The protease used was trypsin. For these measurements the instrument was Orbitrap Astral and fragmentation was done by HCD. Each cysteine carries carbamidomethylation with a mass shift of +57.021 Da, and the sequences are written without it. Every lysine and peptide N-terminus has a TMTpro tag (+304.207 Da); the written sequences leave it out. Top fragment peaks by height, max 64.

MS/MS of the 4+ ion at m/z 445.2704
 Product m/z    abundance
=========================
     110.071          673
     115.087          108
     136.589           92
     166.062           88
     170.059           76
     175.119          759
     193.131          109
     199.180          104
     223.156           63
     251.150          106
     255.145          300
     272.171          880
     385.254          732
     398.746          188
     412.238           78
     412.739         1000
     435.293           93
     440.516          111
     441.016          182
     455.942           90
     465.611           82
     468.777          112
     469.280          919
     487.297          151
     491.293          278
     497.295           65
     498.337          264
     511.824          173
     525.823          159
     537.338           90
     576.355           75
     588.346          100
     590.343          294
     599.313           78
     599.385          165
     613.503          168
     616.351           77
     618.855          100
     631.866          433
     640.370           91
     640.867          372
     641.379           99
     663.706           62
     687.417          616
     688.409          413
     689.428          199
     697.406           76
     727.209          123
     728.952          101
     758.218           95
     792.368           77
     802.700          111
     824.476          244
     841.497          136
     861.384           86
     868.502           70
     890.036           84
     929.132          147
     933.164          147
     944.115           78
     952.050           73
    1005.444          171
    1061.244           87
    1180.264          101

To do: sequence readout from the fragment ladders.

The precursor's neutral mass is 1777.052 Da, given m/z 445.2704 and charge 4+.

The y-ion series, read from the C-terminus, with a start of 19.018 (water plus a proton):
y1 175.119: +156.101 = R
y2 272.171: +97.052 = P
y3 385.254: +113.083 = L/I
y4 498.337: +113.083 = L/I
y5 599.385: +101.048 = T
Going from the last y ion to the whole peptide (MH+): 1178.67 = residues left unassigned

The b ions, taken from the N-terminus, build up from a proton (1.007):
b1 491.293: +490.286 = W with the terminal +304.21
b2 588.346: +97.053 = P
b3 687.417: +99.071 = V
b4 824.476: +137.059 = H

From b 824.476, y 599.385 and the neutral mass: 355.21 = residues left unassigned

Putting the steps together: WPVH[gap 355.21]TLLPR. This is not a full sequence. L stands for leucine or isoleucine, which have the same mass.

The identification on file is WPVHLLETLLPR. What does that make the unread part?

355.21 Da is LLE, whose residues add up to 355.211.
Total: 1777.058 Da calculated, 1777.052 Da from the precursor.

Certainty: very strong, 99%
Fragment ions: 110.071 H immonium, 136.589 y2++, 175.119 y1, 193.131 y3++, 223.156 int. HL-CO, 251.150 int. HL, 255.145 y2-NH3, 272.171 y2, 385.254 y3, 412.739 b4++, 441.016 precursor-NH3++++, 469.280 b5++, 491.293 b1, 498.337 y4, 525.823 b6++, 588.346 b2, 590.343 b7++, 599.385 y5, 631.866 b8-H2O++, 640.867 b8++, 687.417 b3, 688.409 b9-H2O++, 697.406 b9++, 824.476 b4